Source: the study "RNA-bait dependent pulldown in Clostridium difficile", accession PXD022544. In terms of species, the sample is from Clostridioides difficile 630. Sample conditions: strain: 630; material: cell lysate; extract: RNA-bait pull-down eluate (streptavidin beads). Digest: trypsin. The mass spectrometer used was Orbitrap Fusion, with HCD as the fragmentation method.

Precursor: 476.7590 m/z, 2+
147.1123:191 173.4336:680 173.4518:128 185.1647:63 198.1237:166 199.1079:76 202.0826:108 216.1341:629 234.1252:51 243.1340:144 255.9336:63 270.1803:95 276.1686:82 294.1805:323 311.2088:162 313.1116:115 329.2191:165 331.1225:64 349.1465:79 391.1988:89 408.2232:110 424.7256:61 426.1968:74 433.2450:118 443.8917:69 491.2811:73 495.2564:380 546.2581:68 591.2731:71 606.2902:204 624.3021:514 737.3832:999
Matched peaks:
mz,ion
147.1123,y1 +K
294.1805,y2 +F
408.2232,y3 +N
495.2564,y4 +S
624.3021,y5 +E
737.3832,y6 +I
433.2450,y7^2 +K
216.1341,b2 +SK
329.2191,b3 +I
276.1686,y2-18
391.1988,y3-17
606.2902,y5-18
424.7256,y7-17^2
198.1237,b2-18
199.1079,b2-17
311.2088,b3-18
202.0826,SN internal
243.1340,IE internal
313.1116,ESN-18 internal
331.1225,ESN internal
Rank 1: SKIESNFK
Estimated confidence: very strong
Could also be: none close
Formula: C42H69N11O14
Matched intensity: 76%
Bond coverage: 7 of 7
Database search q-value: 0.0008
Taxon: Clostridioides difficile
Neutral mass: 951.503 Da
Order not fixed by the main ion series: none